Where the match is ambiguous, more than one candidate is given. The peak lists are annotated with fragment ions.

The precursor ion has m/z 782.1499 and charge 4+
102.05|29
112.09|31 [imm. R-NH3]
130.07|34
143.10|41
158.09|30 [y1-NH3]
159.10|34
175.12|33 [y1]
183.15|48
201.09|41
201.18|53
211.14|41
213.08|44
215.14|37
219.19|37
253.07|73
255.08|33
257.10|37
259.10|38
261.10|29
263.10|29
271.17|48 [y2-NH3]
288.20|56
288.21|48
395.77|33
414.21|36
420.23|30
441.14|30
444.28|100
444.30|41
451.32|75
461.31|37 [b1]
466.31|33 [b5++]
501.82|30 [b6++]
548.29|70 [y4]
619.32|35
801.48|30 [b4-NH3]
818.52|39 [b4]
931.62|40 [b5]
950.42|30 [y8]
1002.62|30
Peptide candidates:
1) [iTRAQ8plex]-RPLFLAPDFDRWLDESDAEMELR - 90%
Modified residues: an iTRAQ 8-plex tag on the N-terminus; Molecular formula: C133[13C]7H213N36[15N]O42S; Calculated monoisotopic mass: 3124.5595 Da; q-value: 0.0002; Species: Rattus norvegicus; Precursor neutral mass: 3124.570 Da; Order taken from the database: P2-F4, P7-E15, S16-E19, M20-L22

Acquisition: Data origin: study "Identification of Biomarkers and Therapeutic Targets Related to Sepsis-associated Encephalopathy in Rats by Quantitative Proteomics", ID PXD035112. The analysed material came from Rattus norvegicus. Experimental condition: strain: Sprague-Dawley; material: whole brain tissue; time: 24 h after surgery; mixed groups: cecal ligation and puncture sepsis and sham surgery. Protease used: trypsin. Measurements were performed with TripleTOF 5600 as the instrument.